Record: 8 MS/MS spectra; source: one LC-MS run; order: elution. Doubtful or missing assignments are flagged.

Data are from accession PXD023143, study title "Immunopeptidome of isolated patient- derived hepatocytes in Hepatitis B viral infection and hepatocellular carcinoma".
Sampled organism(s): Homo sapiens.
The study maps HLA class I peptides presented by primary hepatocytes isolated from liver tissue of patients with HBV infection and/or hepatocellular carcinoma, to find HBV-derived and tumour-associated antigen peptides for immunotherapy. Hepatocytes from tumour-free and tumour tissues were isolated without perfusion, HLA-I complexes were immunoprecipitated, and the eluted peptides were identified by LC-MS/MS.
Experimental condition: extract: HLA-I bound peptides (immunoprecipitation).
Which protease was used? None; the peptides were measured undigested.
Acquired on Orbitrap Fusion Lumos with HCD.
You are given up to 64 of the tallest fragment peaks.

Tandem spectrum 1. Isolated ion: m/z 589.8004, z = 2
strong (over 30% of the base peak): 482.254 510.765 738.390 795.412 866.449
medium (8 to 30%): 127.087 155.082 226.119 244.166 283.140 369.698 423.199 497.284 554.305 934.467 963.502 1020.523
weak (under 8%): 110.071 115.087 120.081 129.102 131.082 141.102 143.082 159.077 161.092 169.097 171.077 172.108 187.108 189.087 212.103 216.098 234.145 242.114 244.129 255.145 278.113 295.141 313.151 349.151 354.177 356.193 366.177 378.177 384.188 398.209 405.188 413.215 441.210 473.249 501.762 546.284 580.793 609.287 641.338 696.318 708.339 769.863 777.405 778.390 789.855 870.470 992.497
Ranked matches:
#1 ASGPAGPRGPPGSA - fairly confident, 95%
Mods: none; Formula: C49H79N17O17; Monoisotopic mass: 1177.5840 Da; Backbone bonds with an ion: 8 of 13
Matched peaks:
  127.09 int GP-CO
  131.08 a2
  141.10 int PA-CO
  155.08 int GP
  159.08 b2
  169.10 int PA
  216.10 b3
  226.12 int GPA
  242.11 int SGP
  283.14 int GPAG
  295.14 b4-H2O
  313.15 b4
  356.19 a5
  366.18 b5-H2O
  369.70 y8(2+)
  384.19 b5
  398.21 y9(2+)
  413.22 a6
  423.20 b6-H2O
  441.21 b6
  473.25 b11(2+)
  482.25 y11(2+)
  501.76 b12(2+)
  510.77 y12(2+)
  580.79 prec-H2O(2+)
  641.34 y7
  738.39 y8
  777.41 y9-H2O
  778.39 y9-NH3
  795.41 y9
  866.45 y10
  963.50 y11
  1020.52 y12

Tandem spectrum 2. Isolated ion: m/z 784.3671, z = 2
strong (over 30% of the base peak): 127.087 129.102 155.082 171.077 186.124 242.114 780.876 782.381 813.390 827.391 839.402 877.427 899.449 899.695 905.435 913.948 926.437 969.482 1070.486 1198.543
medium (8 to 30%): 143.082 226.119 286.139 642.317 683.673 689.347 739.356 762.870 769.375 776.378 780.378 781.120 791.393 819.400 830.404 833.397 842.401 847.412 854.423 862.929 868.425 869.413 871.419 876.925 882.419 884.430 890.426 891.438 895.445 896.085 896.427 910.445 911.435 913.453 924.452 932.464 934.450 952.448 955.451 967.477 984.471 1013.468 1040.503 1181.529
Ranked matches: unidentified

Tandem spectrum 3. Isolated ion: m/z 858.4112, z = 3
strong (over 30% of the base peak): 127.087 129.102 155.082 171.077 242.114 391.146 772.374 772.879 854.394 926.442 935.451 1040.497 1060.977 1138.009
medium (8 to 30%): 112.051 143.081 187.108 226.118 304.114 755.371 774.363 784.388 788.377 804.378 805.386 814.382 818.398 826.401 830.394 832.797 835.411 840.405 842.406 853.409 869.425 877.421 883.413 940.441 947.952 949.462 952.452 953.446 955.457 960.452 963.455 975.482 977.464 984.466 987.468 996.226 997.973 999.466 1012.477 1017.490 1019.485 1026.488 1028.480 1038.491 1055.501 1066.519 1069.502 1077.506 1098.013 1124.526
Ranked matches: unidentified

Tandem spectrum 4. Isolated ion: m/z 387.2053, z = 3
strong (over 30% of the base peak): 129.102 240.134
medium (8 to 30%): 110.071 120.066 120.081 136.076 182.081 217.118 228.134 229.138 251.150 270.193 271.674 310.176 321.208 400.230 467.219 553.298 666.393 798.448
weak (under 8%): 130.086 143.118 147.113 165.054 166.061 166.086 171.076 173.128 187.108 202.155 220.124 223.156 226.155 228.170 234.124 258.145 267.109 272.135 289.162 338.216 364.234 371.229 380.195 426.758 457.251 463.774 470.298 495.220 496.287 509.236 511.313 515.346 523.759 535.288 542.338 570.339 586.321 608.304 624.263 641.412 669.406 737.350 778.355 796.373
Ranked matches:
#1 IIHEEVEKY - fairly confident, 90%
Mods: none; Formula: C53H82N12O17; Monoisotopic mass: 1158.5921 Da; Backbone bonds with an ion: 5 of 8
Matched peaks:
  110.07 imm H
  136.08 imm Y
  182.08 y1
  310.18 y2
  364.23 b3
  467.22 y7(2+)
  523.76 y8(2+)
  778.36 y6-H2O
  796.37 y6

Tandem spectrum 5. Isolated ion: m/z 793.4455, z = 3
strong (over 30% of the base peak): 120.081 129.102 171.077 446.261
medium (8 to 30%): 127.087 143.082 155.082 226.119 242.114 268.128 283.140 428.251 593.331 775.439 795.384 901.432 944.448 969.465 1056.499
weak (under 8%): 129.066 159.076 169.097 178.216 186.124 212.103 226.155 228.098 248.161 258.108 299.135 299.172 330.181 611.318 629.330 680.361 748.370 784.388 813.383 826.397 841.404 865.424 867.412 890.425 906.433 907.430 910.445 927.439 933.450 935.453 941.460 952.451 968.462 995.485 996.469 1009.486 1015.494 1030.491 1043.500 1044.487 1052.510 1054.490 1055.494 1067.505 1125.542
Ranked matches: unknown

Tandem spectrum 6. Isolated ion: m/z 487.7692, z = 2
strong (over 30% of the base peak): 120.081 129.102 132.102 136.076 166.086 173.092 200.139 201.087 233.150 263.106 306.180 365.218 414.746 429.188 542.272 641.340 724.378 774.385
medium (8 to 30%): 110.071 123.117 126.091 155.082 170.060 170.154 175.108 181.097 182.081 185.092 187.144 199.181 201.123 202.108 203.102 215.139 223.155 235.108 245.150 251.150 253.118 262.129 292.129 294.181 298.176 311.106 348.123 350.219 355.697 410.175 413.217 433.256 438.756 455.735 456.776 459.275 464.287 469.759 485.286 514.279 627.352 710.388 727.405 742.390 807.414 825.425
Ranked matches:
#1 YQHIVTTL - fairly confident, 95%
Mods: none; Formula: C45H71N11O13; Monoisotopic mass: 973.5233 Da; Backbone bonds with an ion: 6 of 7
Matched peaks:
  110.07 imm H
  132.10 y1
  136.08 imm Y
  215.14 y2-H2O
  233.15 y2
  292.13 b2
  350.22 int HIV
  413.22 b7-H2O(2+)
  429.19 b3
  514.28 a4
  542.27 b4
  641.34 b5
  724.38 b6-H2O
  742.39 b6
  825.43 b7-H2O
Likely interfering peptide: AEM(ox)YVAKF (2+, m/z 487.74): y1 166.09, b2 201.09, y2 294.18, b3 348.12, y3 365.22, y4 464.29, y5 627.35, y6 774.39

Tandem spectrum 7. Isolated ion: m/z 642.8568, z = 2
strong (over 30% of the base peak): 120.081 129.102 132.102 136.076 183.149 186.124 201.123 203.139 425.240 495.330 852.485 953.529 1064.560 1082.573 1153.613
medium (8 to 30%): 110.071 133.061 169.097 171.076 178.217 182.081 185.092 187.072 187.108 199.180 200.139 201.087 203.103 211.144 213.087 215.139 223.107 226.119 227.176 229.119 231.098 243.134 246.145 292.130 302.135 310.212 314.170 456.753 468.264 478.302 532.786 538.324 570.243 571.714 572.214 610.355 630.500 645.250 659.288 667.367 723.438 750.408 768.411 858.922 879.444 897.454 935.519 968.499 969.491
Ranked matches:
#1 GKPLVDIETEAL - confident, 99%
Mods: none; Formula: C57H97N13O20; Monoisotopic mass: 1283.6973 Da; Backbone bonds with an ion: 8 of 11
Matched peaks:
  132.10 y1
  169.10 b2-NH3
  186.12 b2
  203.14 y2
  302.14 int TEA
  310.21 int PLV
  314.17 y3-H2O
  425.24 int PLVD
  468.26 b9-H2O(2+)
  478.30 b5-NH3
  495.33 b5
  532.79 b10-H2O(2+)
  538.32 int PLVDI
  610.36 b6
  667.37 int PLVDIE
  723.44 b7
  852.49 b8
  935.52 b9-H2O
  953.53 b9
  1064.56 b10-H2O
  1082.57 b10
  1153.61 b11

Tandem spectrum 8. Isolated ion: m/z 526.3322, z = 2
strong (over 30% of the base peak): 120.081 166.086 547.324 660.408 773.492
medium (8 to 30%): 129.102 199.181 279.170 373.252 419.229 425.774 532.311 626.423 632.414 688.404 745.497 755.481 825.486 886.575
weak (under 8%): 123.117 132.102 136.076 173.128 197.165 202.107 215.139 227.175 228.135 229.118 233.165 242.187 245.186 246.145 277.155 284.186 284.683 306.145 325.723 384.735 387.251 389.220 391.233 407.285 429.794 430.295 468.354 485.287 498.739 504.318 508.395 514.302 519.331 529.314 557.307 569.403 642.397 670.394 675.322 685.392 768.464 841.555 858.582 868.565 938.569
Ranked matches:
#1 LLKLTGFIF - fairly confident, 95%
Mods: none; Formula: C54H86N10O11; Monoisotopic mass: 1050.6478 Da; Backbone bonds with an ion: 7 of 8
Matched peaks:
  120.08 imm F
  166.09 y1
  199.18 a2
  215.14 int LT
  227.18 b2
  242.19 int LK
  279.17 y2
  306.15 int TGF
  387.25 b7(2+)
  419.23 int LTGF
  468.35 b4
  569.40 b5
  626.42 b6
  745.50 a7
  755.48 b7-H2O
  773.49 b7
  825.49 y7
  858.58 a8
  868.57 b8-H2O
  886.58 b8
  938.57 y8